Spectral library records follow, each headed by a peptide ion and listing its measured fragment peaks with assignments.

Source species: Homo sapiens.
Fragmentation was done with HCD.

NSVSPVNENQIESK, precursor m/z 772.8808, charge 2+
114.13|2%
130.75|2%
146.72|3%
155.04|2%
169.13|3%
174.09|5% <a(2)>
184.07|3% <b(2)-H2O>
187.11|6% <internal-SV>
202.08|43% <b(2)>
202.20|3%
208.78|3%
234.14|8% <y(2)>
265.13|4%
266.11|5%
273.16|5% <a(3)>
283.14|23% <b(3)-H2O>
301.15|41% <b(3)>
305.99|3%
313.02|5%
342.13|3%
345.18|6% <y(3)-H2O>
356.09|4%
363.18|4% <y(3)>
370.17|9% <b(4)-H2O>
388.18|21% <b(4)>
404.33|8%
579.29|27% <y(10)^2+>
622.81|9% <y(11)^2+>
626.29|6%
718.38|8%
855.45|4%
961.46|21% <y(8)>
1020.86|5%
1157.58|100% <y(10)>
1158.85|5%
1244.61|50% <y(11)>
1447.25|6%
Assignment confidence: firm, 99%

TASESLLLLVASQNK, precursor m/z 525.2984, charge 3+
120.08|65%
129.10|19% <y(1)-H2O>
145.10|47% <a(2)>
157.13|14%
173.09|27% <b(2)>
175.12|19%
185.16|19%
186.09|25%
197.13|33%
199.07|29% <internal-SE-H2O>
199.18|16%
216.10|16% <internal-SQ>
217.08|32% <internal-SE>
225.12|14%
261.16|32% <y(2)>
288.12|39% <internal-ASE>
299.17|15%
312.15|18%
372.19|16% <y(3)-NH3>
390.21|47%
423.19|16%
441.20|18%
476.25|54% <y(4)>
494.22|19%
505.24|50%
512.23|22%
547.28|100% <y(5)>
553.26|18%
571.27|20% <b(6)-H2O>
589.28|14% <b(6)>
634.29|15%
646.35|87% <y(6)>
652.30|69%
666.34|14%
684.36|28% <b(7)-H2O>
702.37|22% <b(7)>
759.43|36% <y(7)>
765.39|27%
797.44|16% <b(8)-H2O>
950.47|19%
Assignment confidence: firm, 99%

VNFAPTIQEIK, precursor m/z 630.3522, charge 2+
120.08|22% <immonium F>
129.10|8% <y(1)-H2O>
136.08|7%
147.11|8% <y(1)>
169.10|14% <internal-AP>
169.13|15%
175.12|8%
181.10|5% <internal-PT-H2O>
186.12|9% <a(2)>
197.09|17% <b(2)-NH3>
197.13|6% <internal-TI-H2O>
199.11|7% <internal-PT>
214.12|100% <b(2)>
215.14|5% <internal-TI>
219.11|5% <internal-FA>
234.12|7% <internal-NF-CO>
260.19|7% <y(2)>
262.12|10% <internal-NF>
294.18|5%
316.16|11% <internal-FAP>
333.16|9% <internal-NFA>
342.18|5%
361.19|38% <b(3)>
371.19|7%
387.20|10%
414.74|16% <y(7)^2+>
440.25|9% <internal-PTIQ>
479.20|6%
500.27|6% <y(4)-NH3>
517.29|11% <y(4)>
551.28|5%
569.29|19% <internal-PTIQE>
589.33|6%
682.37|11% <internal-PTIQEI>
704.30|6%
731.42|5% <y(6)>
828.48|82% <y(7)>
876.53|6%
899.52|20% <y(8)>
1046.59|18% <y(9)>
Assignment confidence: firm, 99%

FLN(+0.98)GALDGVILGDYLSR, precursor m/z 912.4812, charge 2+
120.08|100% <immonium F>
173.06|11% <internal-N(+0.98)G>
175.12|14% <y(1)>
226.12|13%
227.10|15%
233.16|82% <a(2)>
244.09|51% <internal-N(+0.98)GA>
261.16|21% <b(2)>
262.15|13% <y(2)>
329.18|11%
340.18|10%
357.18|23% <internal-LN(+0.98)GA>
363.16|8%
375.23|9% <y(3)>
391.16|16%
454.19|9%
459.22|10%
472.20|15%
476.25|13% <a(5)>
504.24|15% <b(5)>
538.30|50% <y(4)>
566.36|12%
589.26|10%
589.78|9%
628.29|11%
653.32|9% <y(5)>
710.34|70% <y(6)>
810.35|11%
823.43|59% <y(7)>
881.39|12%
936.51|83% <y(8)>
952.43|16%
1035.58|11% <y(9)>
1092.60|81% <y(10)>
1177.54|16%
1207.63|71% <y(11)>
1320.71|30% <y(12)>
1391.76|11%
1448.76|10% <y(14)>
1563.80|35% <y(15)>
Assignment confidence: firm, 99%

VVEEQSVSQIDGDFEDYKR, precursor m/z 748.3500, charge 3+
171.15|100% <a(2)>
175.12|46% <y(1)>
198.09|14% <internal-QS-H2O>
199.14|43% <b(2)>
200.14|18%
201.12|16% <internal-VE-CO>
207.24|30%
207.27|21%
216.10|38% <internal-QS>
217.14|18%
229.12|17% <internal-VE>
241.08|15%
244.09|15%
252.11|52%
258.11|16% <internal-EQ>
323.14|22%
369.14|14%
436.23|27%
456.17|15%
466.28|20% <y(3)>
477.24|14%
581.30|15% <y(4)>
736.83|14% <y(12)^2+>
739.38|15%
818.43|16%
830.40|14%
857.41|27% <y(6)>
933.47|21%
946.50|38%
969.44|18%
1029.47|48% <y(8)>
1059.58|40%
1082.52|14%
1144.49|67% <y(9)>
1172.67|23%
1243.70|44%
1257.58|40% <y(10)>
1357.75|25%
1358.72|15%
1472.67|42% <y(12)>
Assignment confidence: firm, 99%